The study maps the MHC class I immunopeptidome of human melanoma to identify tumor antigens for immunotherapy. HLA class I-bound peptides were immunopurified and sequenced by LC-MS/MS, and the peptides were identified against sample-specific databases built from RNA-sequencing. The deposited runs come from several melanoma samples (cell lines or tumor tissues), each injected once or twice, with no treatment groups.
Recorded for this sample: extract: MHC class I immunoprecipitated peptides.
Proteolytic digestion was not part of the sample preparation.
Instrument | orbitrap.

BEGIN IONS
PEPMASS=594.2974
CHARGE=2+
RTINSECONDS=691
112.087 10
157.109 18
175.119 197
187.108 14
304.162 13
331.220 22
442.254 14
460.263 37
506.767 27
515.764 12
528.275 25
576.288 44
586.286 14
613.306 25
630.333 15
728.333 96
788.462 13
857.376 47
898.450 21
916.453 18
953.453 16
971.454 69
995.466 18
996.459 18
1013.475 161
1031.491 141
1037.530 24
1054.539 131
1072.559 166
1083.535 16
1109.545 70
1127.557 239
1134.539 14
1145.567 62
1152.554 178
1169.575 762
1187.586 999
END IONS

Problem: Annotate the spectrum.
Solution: 175.119: y1+; 331.220: y2+; 460.263: y3+; 1072.559: y9+; 613.306: b6+; 728.333: b7+; 857.376: b8+; 1013.475: b9+; 157.109: y1-H2O+; 442.254: y3-H2O+; 528.275: y9-NH3++; 995.466: b9-H2O+; 996.459: b9-NH3+; 187.108: a2+; 1187.586: p+; 112.087: immonium R-NH3

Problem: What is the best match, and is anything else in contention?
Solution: DVGGQRDERR (99%)

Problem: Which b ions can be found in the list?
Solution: b6, b7, b8 and b9.

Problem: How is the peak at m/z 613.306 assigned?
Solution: m/z 613.306 is due to b6+, that is, the first 6 residues (DVGGQR), charge 1+.